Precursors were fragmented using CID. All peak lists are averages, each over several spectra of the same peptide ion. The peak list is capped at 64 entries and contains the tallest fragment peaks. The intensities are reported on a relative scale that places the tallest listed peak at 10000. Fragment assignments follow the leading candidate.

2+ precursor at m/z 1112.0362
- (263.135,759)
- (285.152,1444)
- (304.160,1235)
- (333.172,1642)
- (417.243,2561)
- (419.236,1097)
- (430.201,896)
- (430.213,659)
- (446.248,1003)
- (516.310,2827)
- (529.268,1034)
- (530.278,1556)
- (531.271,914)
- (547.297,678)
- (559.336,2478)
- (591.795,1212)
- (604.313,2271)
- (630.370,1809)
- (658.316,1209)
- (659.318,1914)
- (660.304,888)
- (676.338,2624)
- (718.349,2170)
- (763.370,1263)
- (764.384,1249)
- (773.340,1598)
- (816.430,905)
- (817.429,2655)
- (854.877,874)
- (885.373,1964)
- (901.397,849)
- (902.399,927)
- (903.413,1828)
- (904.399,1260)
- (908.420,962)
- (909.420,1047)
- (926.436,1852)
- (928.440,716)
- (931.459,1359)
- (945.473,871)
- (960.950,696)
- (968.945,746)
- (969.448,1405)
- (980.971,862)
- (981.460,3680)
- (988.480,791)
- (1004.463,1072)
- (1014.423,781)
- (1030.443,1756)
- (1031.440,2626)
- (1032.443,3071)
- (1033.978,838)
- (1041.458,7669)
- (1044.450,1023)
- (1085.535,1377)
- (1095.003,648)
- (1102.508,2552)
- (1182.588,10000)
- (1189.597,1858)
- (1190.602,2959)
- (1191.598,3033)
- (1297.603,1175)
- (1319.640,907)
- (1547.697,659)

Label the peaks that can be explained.
y2 (263.135) | b3 (304.160) | b4 (417.243) | y3 (419.236) | b5 (516.310) | y4 (547.297) | y11^2+ (591.795) | y5 (604.313) | b6 (676.338) | y6 (718.349) | b7 (763.370) | b7 13C (764.384) | y7 (817.429) | b8-H2O (908.420) | b8-H2O 13C (909.420) | b8 (926.436) | y8 (931.459) | y9 (988.480) | y18^2+ (1033.978) | b9 (1041.458) | y10 (1085.535) | y11 (1182.588) | y12 (1297.603) | y14 (1547.697)

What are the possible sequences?
GVFIVC[Carbamidomethyl]SYDPPGNVNGQRPF, very high

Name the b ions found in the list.
b3, b4, b5, b6, b7, b8 and b9.